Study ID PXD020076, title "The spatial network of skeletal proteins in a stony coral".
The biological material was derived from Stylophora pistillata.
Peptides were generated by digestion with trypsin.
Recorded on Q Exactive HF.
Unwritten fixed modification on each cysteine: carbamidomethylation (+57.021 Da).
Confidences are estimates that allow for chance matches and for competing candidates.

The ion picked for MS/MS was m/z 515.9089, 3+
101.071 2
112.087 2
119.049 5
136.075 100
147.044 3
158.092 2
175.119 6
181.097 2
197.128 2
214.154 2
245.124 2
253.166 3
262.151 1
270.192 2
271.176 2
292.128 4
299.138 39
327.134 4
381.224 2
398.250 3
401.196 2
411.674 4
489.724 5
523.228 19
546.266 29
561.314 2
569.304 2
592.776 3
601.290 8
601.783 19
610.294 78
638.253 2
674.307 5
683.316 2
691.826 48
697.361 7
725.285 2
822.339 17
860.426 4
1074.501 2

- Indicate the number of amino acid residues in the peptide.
  Residue count: 12.

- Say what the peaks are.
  {"immonium Y": 136.075, "y10++": 610.294, "y11++": 691.826, "a2": 299.138, "y9++": 546.266, "y10-NH3++": 601.783, "y4": 523.228, "y7": 822.339, "y10-H2O++": 601.290, "y1": 175.119, "y8++": 489.724, "internal YQ": 292.128, "y7++": 411.674, "b2": 327.134, "internal QLR": 398.250, "immonium Q": 101.071, "y6": 725.285, "y11-NH3++": 683.316, "internal YQLR": 561.314, "y5": 638.253, "immonium R-NH3": 112.087, "y2-NH3": 245.124, "internal LR": 270.192, "y1-NH3": 158.092, "y9-NH3": 1074.501, "y2": 262.151}

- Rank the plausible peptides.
    YYQLRPSDTCSR, probability 0.99